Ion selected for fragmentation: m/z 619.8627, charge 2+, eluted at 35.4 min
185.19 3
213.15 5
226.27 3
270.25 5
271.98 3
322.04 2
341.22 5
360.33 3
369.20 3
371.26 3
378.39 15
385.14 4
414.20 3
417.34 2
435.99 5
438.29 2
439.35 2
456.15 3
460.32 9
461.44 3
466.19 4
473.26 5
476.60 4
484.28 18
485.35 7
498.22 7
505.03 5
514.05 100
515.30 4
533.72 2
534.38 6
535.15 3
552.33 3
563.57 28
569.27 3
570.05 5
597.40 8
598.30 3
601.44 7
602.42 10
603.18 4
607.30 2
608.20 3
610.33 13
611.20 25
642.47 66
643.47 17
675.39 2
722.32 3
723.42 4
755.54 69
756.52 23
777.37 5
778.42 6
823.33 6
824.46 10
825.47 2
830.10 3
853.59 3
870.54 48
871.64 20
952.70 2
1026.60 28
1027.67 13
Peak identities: y3 +NKR (417.34), y5 +PQ (642.47), y6 +L (755.54), y6^2 (378.39), y7 +D (870.54), y9 +GV (1026.60), y9^2 (514.05), y10^2 +V (563.57), b2 +IV (213.15), b3 +G (270.25), b4 +V (369.20), b5 +D (484.28), b6 +L (597.40), a2 (185.19), a4 (341.22), precursor-18^2 (611.20), b6+i (598.30), y5+i (643.47), y6+i (756.52), y7+i (871.64), y9+i (1027.67)
Candidates, best first: {"IVGVDLPQNKR": "confident"}
Mass error: -2.8 ppm
Intensity explained: 73%
Backbone bonds with an ion: 7 of 10
Protein: Small ribosomal subunit protein uS13 (rpsM, Q8A499)
Location: 5-15
Species: Bacteroides thetaiotaomicron
Order not shown by the fragments: P7-Q8, N9-R11

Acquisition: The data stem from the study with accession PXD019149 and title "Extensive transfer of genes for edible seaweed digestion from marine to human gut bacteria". The sample is from Bacteroides thetaiotaomicron. The proteins underwent trypsin digestion. Note that the data were acquired on LTQ Orbitrap Classic with CID fragmentation. The fragment scans are low resolution (about ±0.5 m/z).